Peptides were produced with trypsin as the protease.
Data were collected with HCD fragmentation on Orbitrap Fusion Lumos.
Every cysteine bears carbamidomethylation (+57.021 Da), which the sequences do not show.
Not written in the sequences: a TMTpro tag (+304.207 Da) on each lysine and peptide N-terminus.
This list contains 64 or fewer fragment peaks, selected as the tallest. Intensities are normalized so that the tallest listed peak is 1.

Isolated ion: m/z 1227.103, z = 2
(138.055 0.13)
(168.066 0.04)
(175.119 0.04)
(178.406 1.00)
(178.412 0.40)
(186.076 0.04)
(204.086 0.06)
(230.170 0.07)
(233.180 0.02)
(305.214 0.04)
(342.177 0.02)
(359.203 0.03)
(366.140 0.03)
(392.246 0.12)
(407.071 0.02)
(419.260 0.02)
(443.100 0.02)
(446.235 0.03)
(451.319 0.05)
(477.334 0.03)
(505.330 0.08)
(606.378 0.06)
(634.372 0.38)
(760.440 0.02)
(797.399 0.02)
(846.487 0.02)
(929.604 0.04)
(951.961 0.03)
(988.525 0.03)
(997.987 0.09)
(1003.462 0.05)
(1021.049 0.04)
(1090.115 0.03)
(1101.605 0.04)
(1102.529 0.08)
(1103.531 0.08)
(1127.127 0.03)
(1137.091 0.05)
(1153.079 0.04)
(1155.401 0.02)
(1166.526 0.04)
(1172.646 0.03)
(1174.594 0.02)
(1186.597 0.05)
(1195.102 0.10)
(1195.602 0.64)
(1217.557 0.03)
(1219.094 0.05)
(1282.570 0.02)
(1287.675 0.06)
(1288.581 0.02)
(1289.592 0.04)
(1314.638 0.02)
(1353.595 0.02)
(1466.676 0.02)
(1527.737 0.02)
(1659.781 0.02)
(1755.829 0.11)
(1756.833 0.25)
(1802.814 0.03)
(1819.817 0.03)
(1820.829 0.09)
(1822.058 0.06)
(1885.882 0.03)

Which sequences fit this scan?
SLEPQEIADVSVQM[Oxidation]CSPSR 0.99

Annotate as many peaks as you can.
175.119  y1
359.203  y3
446.235  y4
1166.526  y10
1819.817  y16
392.246  b1
505.330  b2
634.372  b3
988.525  b6
1101.605  b7
1172.646  b8
1287.675  b9
342.177  y3-17
1003.462  y9-64
1102.529  y10-64
1217.557  y11-64
1755.829  y16-64
1802.814  y16-17
477.334  a2
606.378  a3
1195.102  precursor-64^2
305.214  cleaved tag
1103.531  y10-64 isotope